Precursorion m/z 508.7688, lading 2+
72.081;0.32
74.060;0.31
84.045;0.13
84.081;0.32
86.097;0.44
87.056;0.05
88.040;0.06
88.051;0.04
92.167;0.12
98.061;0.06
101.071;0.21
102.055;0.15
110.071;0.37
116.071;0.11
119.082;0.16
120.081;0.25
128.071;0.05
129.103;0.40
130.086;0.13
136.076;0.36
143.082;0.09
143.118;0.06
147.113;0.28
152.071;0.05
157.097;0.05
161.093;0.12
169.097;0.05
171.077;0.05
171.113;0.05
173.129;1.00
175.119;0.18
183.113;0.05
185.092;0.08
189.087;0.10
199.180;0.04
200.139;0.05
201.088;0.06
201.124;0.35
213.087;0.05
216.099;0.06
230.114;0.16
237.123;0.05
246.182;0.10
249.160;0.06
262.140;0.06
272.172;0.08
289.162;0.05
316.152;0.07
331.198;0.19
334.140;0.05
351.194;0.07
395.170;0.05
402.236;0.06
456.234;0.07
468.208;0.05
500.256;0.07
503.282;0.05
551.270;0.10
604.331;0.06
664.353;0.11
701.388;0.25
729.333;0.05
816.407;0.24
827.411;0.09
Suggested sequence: TVDPTTAPSK
Match confidence: 99%
PTMs: none; Elemental formula: C43H73N11O17; Intensity explained: 47%; Backbone bonds with an ion: 7 of 9; Protein: Lysophosphatidic acid phosphatase type 6 (Acp6, Q8BP40)
Peak assignments:
| m/z | ion |
|---|---|
| 147.113 | y1 |
| 331.198 | y3 |
| 402.236 | y4 |
| 503.282 | y5 |
| 604.331 | y6 |
| 701.388 | y7 |
| 351.194 | y7^2 |
| 816.407 | y8 |
| 201.124 | b2 |
| 316.152 | b3 |
| 129.103 | y1-H2O |
| 130.086 | y1-NH3 |
| 183.113 | b2-H2O |
| 74.060 | a1 |
| 173.129 | a2 |
| 500.256 | parent-NH3^2 |
| 72.081 | immonium V |
| 84.081 | immonium K-NH3 |
| 88.040 | immonium D |

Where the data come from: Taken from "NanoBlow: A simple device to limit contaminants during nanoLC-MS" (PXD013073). Biological source: Mus musculus. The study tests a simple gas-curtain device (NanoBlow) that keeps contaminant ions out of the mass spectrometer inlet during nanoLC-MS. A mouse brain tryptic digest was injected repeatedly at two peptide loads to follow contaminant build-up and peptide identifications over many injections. Whole mouse brain lysed in SDC, reduced/alkylated, trypsin digested, HLB-SPE cleanup; Easy-nLC 1000 with 7 cm C18-AQ column, 12 or 120 min gradients, Q Exactive positive mode, top-15 DDA HCD. Conditions of this sample: material: brain tryptic digest; dose: 100 ng peptide injected. Protease for the digest: trypsin. Instrument: Q Exactive, HCD.